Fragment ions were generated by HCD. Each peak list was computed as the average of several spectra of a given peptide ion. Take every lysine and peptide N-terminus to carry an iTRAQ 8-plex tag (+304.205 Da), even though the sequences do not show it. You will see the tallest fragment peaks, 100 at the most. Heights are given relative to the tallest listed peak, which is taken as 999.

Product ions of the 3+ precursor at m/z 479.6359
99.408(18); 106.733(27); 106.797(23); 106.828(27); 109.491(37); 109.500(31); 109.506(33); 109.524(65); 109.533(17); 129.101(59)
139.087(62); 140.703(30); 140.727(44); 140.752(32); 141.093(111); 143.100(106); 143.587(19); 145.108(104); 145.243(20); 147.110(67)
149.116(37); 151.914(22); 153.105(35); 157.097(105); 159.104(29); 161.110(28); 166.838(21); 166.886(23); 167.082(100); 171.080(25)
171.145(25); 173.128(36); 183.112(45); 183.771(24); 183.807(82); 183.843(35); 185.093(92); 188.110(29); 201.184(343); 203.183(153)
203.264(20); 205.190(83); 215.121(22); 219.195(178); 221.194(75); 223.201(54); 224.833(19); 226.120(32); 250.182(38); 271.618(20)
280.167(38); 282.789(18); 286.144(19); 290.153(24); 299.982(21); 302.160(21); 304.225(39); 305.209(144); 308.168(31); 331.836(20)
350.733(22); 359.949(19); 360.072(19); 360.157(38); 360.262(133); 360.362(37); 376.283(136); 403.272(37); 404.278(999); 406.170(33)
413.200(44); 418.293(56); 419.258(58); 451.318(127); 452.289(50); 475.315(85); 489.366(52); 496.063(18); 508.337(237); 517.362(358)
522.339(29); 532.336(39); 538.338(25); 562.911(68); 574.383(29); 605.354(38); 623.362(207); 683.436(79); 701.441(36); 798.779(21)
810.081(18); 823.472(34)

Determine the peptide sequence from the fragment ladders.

The uncharged mass of the precursor at m/z 479.6359 (3+) is 1435.886 Da.

Take water plus a proton (19.018) as the start and read the y series from the C-terminus:
y1 451.318: +432.300 = K(+304.21)
y2 508.337: +57.019 = G
y3 623.362: +115.025 = possibly D
y5 823.472: +200.110 = tentatively L/I + S, or T + V, order unknown
Subtracting the last y ion from MH+: 613.42 = an unread stretch

From a start of one proton (1.007), the b ions read from the N-terminal end:
b1 404.278: +403.271 = V with the terminal +304.21
b2 517.362: +113.084 = L/I
b4 701.441: +184.079 = tentatively P + S, order unknown

Between the cleavages of b 517.362 and y 823.472, by the precursor mass: 97.07 = P
Between the cleavages of b 701.441 and y 823.472, by the precursor mass: 87.01 = S
Between the cleavages of b 701.441 and y 623.362, by the precursor mass: 113.10 = L/I

Combined: VLPSL[115.025]GK. These steps give only the mass of each gap. Mass does not tell L from I, so L stands for either.

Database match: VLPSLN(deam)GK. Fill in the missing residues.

The gap of 115.025 is N(deam), calculated 115.027.
Calculated mass 1435.886 Da; observed 1435.886 Da.

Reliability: 99%
Labelled peaks: 305.209: whole tag, 376.283: a1, 404.278: b1, 413.200: int. PSLN(deam), 451.318: y1, 489.366: a2, 508.337: y2, 517.362: b2, 605.354: y3-H2O, 623.362: y3, 683.436: b4-H2O, 701.441: b4, 823.472: y5